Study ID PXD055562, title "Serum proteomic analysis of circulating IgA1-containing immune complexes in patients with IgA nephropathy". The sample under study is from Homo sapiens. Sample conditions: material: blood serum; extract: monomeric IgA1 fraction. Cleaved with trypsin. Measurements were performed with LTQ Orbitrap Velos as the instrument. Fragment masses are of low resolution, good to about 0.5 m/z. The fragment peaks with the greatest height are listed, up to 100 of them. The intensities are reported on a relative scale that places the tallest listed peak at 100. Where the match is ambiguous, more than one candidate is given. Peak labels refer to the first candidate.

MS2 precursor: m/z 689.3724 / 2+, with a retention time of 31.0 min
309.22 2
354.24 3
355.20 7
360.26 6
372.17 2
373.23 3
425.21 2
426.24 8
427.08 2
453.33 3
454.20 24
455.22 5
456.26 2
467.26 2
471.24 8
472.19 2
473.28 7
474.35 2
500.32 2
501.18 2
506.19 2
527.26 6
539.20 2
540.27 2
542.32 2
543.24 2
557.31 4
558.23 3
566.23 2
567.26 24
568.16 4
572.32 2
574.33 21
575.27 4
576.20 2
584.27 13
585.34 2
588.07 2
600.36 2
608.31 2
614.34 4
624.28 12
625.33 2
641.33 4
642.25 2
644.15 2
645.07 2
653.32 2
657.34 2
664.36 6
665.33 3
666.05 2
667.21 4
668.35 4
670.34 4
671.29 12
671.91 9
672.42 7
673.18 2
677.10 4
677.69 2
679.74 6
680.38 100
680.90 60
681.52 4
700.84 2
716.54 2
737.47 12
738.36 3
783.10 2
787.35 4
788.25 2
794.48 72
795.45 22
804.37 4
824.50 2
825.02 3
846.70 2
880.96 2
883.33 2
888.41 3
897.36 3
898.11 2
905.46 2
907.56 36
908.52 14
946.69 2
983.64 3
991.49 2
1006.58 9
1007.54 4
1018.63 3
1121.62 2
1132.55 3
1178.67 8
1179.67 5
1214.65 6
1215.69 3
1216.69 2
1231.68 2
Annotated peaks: none
ID: unidentified
Measured neutral mass: 1376.730 Da